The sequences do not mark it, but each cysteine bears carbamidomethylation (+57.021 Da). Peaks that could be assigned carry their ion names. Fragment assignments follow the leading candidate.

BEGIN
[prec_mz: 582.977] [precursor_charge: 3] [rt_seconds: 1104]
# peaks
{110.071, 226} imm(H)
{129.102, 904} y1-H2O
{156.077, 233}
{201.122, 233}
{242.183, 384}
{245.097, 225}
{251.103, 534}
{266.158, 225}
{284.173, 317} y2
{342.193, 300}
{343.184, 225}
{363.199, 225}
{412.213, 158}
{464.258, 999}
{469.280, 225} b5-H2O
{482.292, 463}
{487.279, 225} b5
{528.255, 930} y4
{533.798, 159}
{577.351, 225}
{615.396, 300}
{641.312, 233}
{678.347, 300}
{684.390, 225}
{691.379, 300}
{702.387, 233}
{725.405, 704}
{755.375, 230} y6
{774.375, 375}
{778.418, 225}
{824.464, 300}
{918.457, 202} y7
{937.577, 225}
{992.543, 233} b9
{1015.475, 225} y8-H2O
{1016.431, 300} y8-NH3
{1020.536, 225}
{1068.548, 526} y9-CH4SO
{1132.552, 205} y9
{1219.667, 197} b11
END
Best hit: KASSLKVDYNLPM[Oxidation]HK, 0.90
Mods: oxidation on M13
Calculated mass: 1745.9134 Da
Intensity explained: 38%
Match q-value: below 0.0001
Order not fixed by the main ion series: K1-L5, V7-D8, N10-L11, P12-M13, H14-K15

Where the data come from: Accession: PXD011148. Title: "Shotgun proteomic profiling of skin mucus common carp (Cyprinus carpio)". The sample material stems from Cyprinus carpio. Experimental condition: material: skin mucus; treatment: Ichthyophthirius multifiliis exposure by cohabitation; time: 9 days post-exposure; group: exposed 9 days. Protease used: trypsin. Source instrument: TripleTOF 5600.